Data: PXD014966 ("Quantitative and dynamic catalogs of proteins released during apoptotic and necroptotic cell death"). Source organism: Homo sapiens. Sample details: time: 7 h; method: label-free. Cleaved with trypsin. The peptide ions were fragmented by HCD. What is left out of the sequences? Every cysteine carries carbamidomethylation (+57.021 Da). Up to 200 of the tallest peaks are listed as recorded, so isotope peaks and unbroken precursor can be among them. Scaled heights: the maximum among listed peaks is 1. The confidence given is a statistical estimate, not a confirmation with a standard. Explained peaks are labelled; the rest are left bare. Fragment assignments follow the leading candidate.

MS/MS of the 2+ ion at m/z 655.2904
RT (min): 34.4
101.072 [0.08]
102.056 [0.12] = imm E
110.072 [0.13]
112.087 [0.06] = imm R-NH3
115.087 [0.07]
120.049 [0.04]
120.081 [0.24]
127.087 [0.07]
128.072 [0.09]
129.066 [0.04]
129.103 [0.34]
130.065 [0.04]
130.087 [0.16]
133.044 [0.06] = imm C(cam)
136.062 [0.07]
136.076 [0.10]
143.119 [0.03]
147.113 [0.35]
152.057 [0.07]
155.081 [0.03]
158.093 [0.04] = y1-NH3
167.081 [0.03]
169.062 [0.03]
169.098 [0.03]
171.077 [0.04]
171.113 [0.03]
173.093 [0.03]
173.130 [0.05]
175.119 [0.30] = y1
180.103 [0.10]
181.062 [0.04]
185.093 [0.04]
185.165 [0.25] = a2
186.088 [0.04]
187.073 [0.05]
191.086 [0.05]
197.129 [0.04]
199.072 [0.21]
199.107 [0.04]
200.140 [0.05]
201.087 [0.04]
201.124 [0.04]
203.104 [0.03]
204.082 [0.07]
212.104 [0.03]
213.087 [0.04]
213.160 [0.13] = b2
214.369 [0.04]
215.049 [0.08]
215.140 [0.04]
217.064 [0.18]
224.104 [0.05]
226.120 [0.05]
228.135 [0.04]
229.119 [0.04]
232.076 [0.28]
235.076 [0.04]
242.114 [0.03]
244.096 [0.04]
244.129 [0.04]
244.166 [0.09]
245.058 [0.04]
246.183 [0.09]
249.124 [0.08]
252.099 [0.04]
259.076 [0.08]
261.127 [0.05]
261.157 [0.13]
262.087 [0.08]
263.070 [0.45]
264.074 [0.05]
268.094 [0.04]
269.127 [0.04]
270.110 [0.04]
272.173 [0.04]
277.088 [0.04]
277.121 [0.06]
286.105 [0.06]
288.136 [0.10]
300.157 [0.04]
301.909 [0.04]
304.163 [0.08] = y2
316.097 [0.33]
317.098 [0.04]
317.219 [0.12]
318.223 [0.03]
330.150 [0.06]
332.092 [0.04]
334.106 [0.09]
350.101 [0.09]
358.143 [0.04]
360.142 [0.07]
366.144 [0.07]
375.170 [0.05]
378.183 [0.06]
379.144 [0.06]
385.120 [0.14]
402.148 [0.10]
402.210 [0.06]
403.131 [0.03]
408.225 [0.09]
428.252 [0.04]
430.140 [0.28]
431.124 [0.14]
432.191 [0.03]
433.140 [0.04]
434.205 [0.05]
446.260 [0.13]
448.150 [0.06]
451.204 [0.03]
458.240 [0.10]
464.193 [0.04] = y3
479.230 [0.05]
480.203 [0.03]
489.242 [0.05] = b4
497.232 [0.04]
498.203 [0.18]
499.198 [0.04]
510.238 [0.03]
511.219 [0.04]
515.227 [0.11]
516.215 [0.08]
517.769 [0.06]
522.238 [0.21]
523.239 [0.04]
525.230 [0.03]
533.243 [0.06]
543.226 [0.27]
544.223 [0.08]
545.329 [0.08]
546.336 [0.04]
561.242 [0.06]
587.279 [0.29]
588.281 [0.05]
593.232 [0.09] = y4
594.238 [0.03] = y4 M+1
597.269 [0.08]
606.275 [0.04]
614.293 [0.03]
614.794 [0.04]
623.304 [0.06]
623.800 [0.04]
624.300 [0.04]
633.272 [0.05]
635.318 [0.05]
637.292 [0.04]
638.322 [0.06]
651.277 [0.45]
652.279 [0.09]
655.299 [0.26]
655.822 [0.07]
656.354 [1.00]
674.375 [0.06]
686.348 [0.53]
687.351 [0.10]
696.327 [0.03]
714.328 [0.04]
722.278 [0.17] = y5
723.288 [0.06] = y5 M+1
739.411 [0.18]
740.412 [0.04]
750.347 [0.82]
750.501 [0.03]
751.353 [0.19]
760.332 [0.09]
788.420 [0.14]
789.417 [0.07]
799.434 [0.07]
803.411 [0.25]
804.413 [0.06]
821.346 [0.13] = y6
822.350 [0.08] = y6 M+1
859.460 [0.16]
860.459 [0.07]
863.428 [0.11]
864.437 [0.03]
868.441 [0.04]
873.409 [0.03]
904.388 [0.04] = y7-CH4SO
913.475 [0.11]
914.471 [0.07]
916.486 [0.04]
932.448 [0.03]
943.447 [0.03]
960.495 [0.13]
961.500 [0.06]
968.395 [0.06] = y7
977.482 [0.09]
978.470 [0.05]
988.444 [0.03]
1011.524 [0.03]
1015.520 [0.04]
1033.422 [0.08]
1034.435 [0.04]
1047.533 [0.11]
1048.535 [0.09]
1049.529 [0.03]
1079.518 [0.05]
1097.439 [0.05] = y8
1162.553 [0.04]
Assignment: VLEM[Oxidation]VEECER, 90%
Calculated monoisotopic mass: 1308.5690 Da
Error: -2.1 ppm
Bond coverage: 8 of 9
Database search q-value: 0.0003
Organism: Homo sapiens
Order not shown by the fragments: V1-L2